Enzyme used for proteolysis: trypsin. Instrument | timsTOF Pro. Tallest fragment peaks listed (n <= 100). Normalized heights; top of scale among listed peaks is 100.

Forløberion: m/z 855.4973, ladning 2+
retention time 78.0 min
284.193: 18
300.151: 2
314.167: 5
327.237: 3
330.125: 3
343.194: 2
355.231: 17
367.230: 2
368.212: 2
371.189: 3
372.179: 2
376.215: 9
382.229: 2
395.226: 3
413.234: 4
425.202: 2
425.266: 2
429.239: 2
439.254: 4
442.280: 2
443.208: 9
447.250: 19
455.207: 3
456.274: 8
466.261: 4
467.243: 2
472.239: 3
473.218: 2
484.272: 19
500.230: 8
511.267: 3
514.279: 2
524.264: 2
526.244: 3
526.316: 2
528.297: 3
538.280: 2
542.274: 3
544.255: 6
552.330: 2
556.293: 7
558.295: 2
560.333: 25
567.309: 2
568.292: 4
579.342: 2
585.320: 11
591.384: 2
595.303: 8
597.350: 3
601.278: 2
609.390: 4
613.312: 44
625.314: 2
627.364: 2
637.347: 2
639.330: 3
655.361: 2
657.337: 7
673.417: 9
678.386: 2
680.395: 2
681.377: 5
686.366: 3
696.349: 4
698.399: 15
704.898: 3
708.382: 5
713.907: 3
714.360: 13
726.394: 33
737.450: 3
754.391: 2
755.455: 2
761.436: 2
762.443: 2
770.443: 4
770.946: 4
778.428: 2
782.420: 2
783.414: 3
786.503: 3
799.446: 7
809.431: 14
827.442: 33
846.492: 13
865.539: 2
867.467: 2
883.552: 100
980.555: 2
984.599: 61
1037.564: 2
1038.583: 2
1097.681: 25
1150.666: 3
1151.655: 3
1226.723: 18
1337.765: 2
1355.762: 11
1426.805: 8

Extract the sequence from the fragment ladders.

The uncharged mass of the precursor at m/z 855.4973 (2+) is 1708.980 Da.

y ions: C-terminus first, starting mass water plus a proton (19.018):
y(n) 376.215: +357.197 = a stretch of undetermined residues
y(n) 447.250: +71.035 = A
y(n) 560.333: +113.083 = L/I
y(n) 673.417: +113.084 = L/I
y(n) 786.503: +113.086 = L/I
y(n) 883.552: +97.049 = P
y(n) 984.599: +101.047 = T
y(n) 1097.681: +113.082 = L/I
y(n) 1226.723: +129.042 = E
y(n) 1355.762: +129.039 = E
y(n) 1426.805: +71.043 = A
From the last y ion to the whole peptide (MH+): 283.18 = a stretch of undetermined residues

With a proton (1.007) as the starting point, the b ladder from the N-terminus reads:
b(n) 284.193: +283.186 = a stretch of undetermined residues
b(n) 355.231: +71.038 = A
b(n) 484.272: +129.041 = E
b(n) 613.312: +129.040 = E
b(n) 726.394: +113.082 = L/I
b(n) 827.442: +101.048 = T
b(n) 1150.666: +323.224 = a stretch of undetermined residues

From these steps alone: [283.186]AEELTPLLLA[357.197]. Each L may be isoleucine.

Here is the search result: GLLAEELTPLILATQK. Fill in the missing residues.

Gap 283.186 -> GLL (283.190)
Gap 357.197 -> TQK (357.201)
Whole peptide: calculated 1708.997 Da, measured 1708.980.

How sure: secure
Peak identities: 883.552 y8; 984.599 y9; 613.312 b6; 827.442 b8; 726.394 b7; 560.333 y5; 1097.681 y10; 447.250 y4; 484.272 b5; 284.193 b3; 1226.723 y11; 355.231 b4; 698.399 a7; 809.431 b8-H2O; 846.492 precursor-H2O^2; 585.320 a6; 1355.762 y12; 443.208 LAEE internal; 673.417 y6; 376.215 y3; 595.303 b6-H2O; 456.274 a5; 1426.805 y13; 799.446 a8; 708.382 b7-H2O; 314.167 LAE internal; 466.261 b5-H2O; 770.946 y14^2+i; 609.390 PLILAT internal; 770.443 y14^2; 327.237 a4; 713.907 y13^2; 330.125 AEE internal; 1150.666 b11; 704.898 y13-H2O^2; 786.503 y7; 473.218 EELT internal; 761.436 y14-H2O^2; 865.539 y8-H2O; 442.280 y8^2; 1337.765 y12-H2O; 678.386 y12^2; 429.239 y4-H2O